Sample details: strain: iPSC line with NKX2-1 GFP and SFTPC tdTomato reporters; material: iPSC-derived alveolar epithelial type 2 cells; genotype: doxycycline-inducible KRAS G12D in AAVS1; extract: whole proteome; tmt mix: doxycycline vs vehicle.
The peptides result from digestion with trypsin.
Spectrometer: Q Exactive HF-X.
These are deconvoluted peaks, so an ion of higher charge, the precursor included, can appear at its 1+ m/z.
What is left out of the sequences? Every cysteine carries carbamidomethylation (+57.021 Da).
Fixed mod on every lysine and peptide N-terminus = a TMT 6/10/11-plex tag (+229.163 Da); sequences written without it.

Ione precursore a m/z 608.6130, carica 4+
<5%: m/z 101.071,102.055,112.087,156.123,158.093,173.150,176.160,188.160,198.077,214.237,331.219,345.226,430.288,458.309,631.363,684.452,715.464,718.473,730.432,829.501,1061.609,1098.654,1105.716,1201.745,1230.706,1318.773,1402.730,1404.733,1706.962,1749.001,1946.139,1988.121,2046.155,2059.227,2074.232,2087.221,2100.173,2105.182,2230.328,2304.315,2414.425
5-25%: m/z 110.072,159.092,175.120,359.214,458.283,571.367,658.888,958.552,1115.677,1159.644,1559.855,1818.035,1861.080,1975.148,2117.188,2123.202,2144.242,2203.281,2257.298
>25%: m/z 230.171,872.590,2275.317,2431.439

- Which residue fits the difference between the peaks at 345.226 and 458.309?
  A difference of 113.083 is observed; it matches leucine or isoleucine (L/I), residue mass 113.084.

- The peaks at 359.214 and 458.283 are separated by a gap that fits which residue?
  The separation is 99.069, consistent with valine (V) at residue mass 99.068.

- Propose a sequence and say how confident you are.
  EVILCKDQDGKIGLR
Posterior probability: 0.99

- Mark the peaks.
  2431.439: precursor, 872.590: y6, 230.171: whole tag, 175.120: y1, 1115.677: y8, 1559.855: b9, 458.283: b2, 359.214: b1, 571.367: b3, 2144.242: b13, 658.888: b7(2+), 1861.080: y12, 331.219: a1, 684.452: b4, 1098.654: y8-NH3, 2059.227: a12, 345.226: y3, 158.093: y1-NH3, 112.087: immonium R-NH3, 2087.221: b12, 102.055: immonium E, 430.288: a2, 1230.706: y9, 101.071: immonium Q, 1201.745: b6, 458.309: y4

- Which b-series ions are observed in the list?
  b1, b2, b3, b4, b6, b7, b9, b12 and b13.

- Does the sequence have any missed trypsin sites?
  Count: 2. Location: after K6 and K11.

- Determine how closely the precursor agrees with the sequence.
  Calculation gives m/z 608.6132, hence an error of -0.3 ppm.

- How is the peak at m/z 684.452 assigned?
  The peak at m/z 684.452 is b4: the first 4 residues (EVIL), charge 1+.